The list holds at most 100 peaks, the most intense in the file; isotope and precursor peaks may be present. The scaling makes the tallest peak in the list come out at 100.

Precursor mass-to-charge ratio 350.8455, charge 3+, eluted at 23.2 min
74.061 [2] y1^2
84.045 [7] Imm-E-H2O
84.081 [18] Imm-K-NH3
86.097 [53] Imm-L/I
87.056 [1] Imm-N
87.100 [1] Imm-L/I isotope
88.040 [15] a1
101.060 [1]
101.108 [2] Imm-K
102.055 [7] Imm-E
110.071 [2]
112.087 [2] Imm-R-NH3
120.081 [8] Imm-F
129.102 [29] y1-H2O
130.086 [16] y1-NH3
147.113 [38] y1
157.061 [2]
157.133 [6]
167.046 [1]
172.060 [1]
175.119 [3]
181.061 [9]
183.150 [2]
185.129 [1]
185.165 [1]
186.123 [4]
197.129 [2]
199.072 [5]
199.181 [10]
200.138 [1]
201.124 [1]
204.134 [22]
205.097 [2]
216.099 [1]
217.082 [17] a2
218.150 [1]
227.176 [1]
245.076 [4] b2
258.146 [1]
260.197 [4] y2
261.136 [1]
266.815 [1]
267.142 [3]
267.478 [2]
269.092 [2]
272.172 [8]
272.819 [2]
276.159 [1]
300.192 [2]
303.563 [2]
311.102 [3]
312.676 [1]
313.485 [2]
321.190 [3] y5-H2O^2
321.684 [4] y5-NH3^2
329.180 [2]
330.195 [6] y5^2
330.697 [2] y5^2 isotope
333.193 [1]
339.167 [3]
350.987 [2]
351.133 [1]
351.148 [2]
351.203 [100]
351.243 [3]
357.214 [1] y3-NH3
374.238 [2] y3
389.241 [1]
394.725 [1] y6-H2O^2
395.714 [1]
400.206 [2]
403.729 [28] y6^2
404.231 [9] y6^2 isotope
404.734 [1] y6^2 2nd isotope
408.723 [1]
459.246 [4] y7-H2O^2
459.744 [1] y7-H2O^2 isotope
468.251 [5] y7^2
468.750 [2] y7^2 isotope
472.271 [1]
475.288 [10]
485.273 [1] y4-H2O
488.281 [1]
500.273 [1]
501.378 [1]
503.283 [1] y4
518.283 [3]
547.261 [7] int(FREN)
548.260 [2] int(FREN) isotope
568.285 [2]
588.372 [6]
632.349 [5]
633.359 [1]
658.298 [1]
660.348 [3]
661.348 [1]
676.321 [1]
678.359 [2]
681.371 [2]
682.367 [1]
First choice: DEFRENLK
Confidence in the match: 0.99
PTMs: none
Mass error: +0.5 ppm
Backbone bonds with an ion: 7 of 7
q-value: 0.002

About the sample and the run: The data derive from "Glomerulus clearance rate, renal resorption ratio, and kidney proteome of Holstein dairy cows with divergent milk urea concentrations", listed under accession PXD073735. The sample was taken from Bos taurus. Sample details: strain: German Holstein; material: kidney cortex and medulla; medium: total mixed ration, 15% crude protein. The proteins had been digested by trypsin. Acquisition was done on Q Exactive HF.